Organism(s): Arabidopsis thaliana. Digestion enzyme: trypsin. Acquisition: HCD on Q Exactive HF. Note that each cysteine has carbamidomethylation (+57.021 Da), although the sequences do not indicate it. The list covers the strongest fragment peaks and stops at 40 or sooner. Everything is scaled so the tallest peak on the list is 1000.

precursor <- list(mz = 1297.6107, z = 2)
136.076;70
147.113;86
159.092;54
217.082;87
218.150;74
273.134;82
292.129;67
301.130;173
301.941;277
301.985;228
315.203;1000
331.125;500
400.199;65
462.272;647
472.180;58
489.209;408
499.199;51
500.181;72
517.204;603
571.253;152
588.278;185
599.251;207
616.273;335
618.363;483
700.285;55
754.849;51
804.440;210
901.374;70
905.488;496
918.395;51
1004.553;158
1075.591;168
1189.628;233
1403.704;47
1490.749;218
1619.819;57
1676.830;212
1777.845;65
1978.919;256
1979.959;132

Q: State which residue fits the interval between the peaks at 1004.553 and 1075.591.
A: The difference is 71.038, which corresponds to alanine (A), residue mass 71.037.

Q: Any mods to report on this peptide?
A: Nope.

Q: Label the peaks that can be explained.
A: 147.11 is y(1) +K, 218.15 is y(2) +A, 315.20 is y(3) +P, 462.27 is y(4) +F, 618.36 is y(6) +GV, 804.44 is y(7) +W, 905.49 is y(8) +T, 1004.55 is y(9) +V, 1075.59 is y(10) +A, 1189.63 is y(11) +N, 1490.75 is y(14) +SDV, 1619.82 is y(15) +E, 1676.83 is y(16) +G, 217.08 is b(2) +SE, 331.13 is b(3) +N, 517.20 is b(4) +W, 616.27 is b(5) +V, 918.40 is b(8) +SNT, 499.20 is b(4)-H2O, 500.18 is b(4)-NH3, 599.25 is b(5)-NH3, 901.37 is b(8)-NH3, 489.21 is a(4), 588.28 is a(5), 273.13 is NW-CO internal, 301.13 is NW internal, 400.20 is NWV internal, 159.09 is imm(W)

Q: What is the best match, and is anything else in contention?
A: SENWVSNTGESDVNAVTWGVFPAK, 0.99

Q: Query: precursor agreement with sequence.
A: We calculate m/z 1297.6115, so the error is -0.6 ppm.

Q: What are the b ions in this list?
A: b2, b3, b4, b5 and b8.

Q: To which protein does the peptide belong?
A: Methylenetetrahydrofolate reductase (NADH) 1 (MTHFR1, Q9SE60), residues 500 to 523 (shared; other genes: 1).

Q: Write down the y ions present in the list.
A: y1, y2, y3, y4, y6, y7, y8, y9, y10, y11, y14, y15 and y16.